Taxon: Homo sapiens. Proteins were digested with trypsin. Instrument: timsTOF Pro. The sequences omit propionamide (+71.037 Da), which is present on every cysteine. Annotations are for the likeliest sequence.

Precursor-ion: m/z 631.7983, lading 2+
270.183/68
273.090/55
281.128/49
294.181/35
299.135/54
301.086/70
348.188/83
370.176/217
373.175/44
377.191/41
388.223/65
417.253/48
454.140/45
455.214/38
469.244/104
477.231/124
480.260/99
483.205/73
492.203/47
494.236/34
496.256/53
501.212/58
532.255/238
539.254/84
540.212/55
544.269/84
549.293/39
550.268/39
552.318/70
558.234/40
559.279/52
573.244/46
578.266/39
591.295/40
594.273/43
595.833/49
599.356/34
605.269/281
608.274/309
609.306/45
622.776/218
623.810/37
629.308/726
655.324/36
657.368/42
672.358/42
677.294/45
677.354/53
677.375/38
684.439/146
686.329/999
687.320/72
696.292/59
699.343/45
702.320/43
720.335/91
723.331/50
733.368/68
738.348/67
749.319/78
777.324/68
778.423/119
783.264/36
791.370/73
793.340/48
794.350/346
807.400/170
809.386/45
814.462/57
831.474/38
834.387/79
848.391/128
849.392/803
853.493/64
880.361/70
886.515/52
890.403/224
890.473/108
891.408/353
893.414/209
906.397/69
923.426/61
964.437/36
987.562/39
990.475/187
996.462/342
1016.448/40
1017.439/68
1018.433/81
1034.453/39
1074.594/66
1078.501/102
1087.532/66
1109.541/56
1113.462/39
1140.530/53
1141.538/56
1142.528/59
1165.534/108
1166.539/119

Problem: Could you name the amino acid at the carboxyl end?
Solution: K, that is, lysine.

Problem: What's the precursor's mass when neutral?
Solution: From (m/z − 1.00728) × 2 we get 1261.582 Da.

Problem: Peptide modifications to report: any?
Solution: No, nothing to report.

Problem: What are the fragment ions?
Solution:
* 281.128 = b3-H2O
* 299.135 = b3
* 348.188 = y3
* 370.176 = b4
* 469.244 = b5
* 477.231 = y4
* 608.274 = y5
* 655.324 = b6
* 777.324 = y6-NH3
* 794.350 = y6
* 893.414 = y7
* 1078.501 = y9
* 1165.534 = y10
* 1166.539 = y10 iso1

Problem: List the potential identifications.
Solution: PSNAVWMENSK - 0.99

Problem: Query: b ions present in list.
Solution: b3, b4, b5 and b6.

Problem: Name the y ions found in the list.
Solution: y3, y4, y5, y6, y7, y9 and y10.

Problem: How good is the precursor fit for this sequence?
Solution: Calculation gives m/z 631.7953, hence an error of +4.7 ppm.

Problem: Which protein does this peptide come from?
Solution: Acyl-coenzyme A thioesterase 9, mitochondrial (ACOT9, Q9Y305), residues 282 to 292.